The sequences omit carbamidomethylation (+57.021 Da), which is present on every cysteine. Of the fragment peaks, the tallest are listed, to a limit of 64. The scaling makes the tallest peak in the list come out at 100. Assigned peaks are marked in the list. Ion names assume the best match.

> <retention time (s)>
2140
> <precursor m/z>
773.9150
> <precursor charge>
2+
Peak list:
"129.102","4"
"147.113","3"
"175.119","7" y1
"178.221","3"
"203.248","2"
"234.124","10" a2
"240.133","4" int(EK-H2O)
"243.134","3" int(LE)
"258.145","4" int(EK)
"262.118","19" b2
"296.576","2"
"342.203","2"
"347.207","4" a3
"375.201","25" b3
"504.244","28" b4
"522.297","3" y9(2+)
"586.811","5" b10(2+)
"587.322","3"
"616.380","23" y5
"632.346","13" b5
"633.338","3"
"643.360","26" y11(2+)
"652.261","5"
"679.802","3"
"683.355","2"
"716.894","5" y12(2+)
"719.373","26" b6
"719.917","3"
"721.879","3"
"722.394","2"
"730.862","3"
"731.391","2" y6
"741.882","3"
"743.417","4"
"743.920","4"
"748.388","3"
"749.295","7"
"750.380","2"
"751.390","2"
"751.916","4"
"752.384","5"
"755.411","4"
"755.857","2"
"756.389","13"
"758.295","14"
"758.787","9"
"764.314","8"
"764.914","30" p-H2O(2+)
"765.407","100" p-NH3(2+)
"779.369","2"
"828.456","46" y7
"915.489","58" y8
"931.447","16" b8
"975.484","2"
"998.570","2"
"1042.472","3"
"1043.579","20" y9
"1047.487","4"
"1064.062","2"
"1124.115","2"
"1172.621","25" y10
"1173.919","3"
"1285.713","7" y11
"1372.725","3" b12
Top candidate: NFLEKSPDLQSLR
How sure: near certain
Also possible: none close
Formula: C68H111N19O22 | Bond coverage: 10 of 12 | Stretches of unproven order: L9-Q10, S11-L12

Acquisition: The sample: run type: standard. Precursor fragmentation: HCD. Origin: chemical peptide synthesis.